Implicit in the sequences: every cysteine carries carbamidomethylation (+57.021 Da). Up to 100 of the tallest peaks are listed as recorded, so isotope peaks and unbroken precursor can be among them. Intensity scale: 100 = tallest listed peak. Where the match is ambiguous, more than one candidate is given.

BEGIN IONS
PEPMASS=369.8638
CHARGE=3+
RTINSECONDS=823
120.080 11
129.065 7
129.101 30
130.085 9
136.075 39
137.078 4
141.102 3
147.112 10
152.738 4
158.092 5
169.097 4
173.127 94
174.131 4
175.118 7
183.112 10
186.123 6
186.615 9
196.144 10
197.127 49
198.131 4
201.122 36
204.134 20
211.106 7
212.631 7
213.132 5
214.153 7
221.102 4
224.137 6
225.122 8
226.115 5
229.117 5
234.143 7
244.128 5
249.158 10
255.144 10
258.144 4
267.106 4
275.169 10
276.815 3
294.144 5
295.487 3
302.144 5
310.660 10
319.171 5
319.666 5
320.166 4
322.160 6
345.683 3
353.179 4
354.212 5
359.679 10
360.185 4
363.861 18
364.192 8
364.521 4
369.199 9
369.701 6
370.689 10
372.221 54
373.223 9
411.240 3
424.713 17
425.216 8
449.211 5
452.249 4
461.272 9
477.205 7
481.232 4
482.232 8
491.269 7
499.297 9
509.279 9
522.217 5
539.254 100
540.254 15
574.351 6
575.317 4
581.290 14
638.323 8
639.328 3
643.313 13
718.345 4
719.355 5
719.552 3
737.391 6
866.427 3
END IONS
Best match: QLEVEHPAGK
Certainty: 0.99
Chemical formula: C48H78N14O16
Bond coverage: 8 of 9
Protein: T-complex protein 1 subunit alpha (cct-1, P41988)
Taxon: Caenorhabditis elegans
Neutral mass: 1106.570 Da
Interpreted peaks: 129.101 -> y1-18, 130.085 -> y1-17, 147.112 -> y1, 186.123 -> y2-18, 186.615 -> y4^2+, 204.134 -> y2, 214.153 -> a2, 224.137 -> b2-18, 225.122 -> b2-17, 226.115 -> internal PAG, 255.144 -> y5^2+, 258.144 -> y3-17, 275.169 -> y3, 310.660 -> y6-18^2+, 319.666 -> y6^2+, 353.179 -> b3-18, 354.212 -> y4-18, 359.679 -> b6-18^2+, 363.861 -> prec-18^3+, 364.192 -> prec-18^3+ iso1, 372.221 -> y4, 373.223 -> y4 iso1, 424.713 -> y8-18^2+, 425.216 -> y8-18^2+ iso1, 452.249 -> b4-18, 481.232 -> b9^2+, 509.279 -> y5, 581.290 -> b5-18, 638.323 -> y6, 639.328 -> y6 iso1, 718.345 -> b6-18, 737.391 -> y7, 866.427 -> y8

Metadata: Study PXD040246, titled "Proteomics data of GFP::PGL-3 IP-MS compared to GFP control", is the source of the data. Biological source: Caenorhabditis elegans. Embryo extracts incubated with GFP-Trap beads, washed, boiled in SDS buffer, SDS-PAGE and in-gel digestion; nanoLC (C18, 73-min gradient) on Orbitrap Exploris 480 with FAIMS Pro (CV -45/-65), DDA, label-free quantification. Enzyme: trypsin. The measurements used Orbitrap Exploris 480 as the mass spectrometer and HCD for fragmentation.